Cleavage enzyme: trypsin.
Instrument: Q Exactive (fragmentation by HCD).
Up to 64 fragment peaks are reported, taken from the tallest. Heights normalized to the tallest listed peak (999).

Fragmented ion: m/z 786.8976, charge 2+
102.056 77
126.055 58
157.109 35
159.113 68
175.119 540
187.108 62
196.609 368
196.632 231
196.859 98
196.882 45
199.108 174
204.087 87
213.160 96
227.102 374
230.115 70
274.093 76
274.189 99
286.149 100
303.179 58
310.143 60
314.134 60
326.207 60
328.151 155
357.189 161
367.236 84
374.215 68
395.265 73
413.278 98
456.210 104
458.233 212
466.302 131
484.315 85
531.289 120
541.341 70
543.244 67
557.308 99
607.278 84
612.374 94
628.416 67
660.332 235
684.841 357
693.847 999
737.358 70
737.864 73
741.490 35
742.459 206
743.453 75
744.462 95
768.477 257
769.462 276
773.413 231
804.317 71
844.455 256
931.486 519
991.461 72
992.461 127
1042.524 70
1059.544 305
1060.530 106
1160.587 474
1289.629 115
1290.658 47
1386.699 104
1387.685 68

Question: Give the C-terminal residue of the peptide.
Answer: R (arginine).

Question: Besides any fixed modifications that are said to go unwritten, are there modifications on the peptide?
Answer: No modification to report.

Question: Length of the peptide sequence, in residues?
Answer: Its length is 14 residues.

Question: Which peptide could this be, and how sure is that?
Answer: VSPETQSAIEQEVR (confidence 0.99)

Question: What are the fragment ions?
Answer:
693.847: y12++
175.119: y1
931.486: y8
1160.587: y10
227.102: PE internal
684.841: y12-H2O++
1059.544: y9
844.455: y7
660.332: y5
773.413: y6
199.108: PE-CO internal
328.151: PET internal
531.289: y4
1289.629: y11
1386.699: y12
456.210: PETQ internal
274.189: y2
102.056: immonium E
737.864: y13++ M+1
737.358: y13++
230.115: TQ internal
159.113: a2
543.244: PETQS internal
187.108: b2
314.134: SPE internal
157.109: y1-H2O

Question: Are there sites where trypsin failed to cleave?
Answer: Count: 0.